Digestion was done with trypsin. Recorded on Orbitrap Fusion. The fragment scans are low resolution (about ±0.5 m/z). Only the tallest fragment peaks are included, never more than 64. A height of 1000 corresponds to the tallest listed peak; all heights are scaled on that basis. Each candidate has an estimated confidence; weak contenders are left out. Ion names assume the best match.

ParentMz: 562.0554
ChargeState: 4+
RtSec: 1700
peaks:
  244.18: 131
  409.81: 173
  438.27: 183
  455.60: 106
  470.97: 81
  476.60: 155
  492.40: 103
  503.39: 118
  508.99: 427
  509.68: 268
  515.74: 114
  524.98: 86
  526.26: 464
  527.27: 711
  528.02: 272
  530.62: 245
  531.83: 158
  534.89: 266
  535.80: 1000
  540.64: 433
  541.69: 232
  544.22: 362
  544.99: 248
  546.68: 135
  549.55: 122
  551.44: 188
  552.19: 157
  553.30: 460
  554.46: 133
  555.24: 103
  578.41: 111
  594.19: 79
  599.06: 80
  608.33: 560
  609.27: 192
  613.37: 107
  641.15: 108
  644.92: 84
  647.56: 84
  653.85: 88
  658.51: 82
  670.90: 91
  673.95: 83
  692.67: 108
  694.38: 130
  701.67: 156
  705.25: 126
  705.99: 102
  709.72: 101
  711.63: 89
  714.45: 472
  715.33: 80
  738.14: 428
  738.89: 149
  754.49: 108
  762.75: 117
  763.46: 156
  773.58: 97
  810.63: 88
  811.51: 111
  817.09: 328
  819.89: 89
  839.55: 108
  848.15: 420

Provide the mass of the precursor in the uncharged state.
2244.192 Da. Working: subtract the proton mass 1.00728 from the m/z, then multiply by 4.

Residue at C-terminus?
The residue is lysine (K).

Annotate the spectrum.
438.27 [y4] | 551.44 [y5] | 608.33 [y6] | 673.95 [y12²⁺] | 709.72 [y13²⁺] | 738.14 [y14²⁺] | 773.58 [y15²⁺] | 817.09 [y16²⁺] | 613.37 [b6] | 714.45 [b14²⁺] | 508.99 [b15³⁺] | 848.15 [b17²⁺] | 609.27 [y6 isotope]

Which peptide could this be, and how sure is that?
NGTKLVSAGAVHYEPLGLYAGK
Match probability: 99%
Alternative assignments: n/a

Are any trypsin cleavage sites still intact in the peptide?
1; cleavage was missed after K4.

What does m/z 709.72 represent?
Ion: y13²⁺. m/z: 709.72. Corresponds to the last 13 residues (AVHYEPLGLYAGK), charge 2+.

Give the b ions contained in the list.
b6, b14, b15 and b17.

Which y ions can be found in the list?
y4, y5, y6, y12, y13, y14, y15 and y16.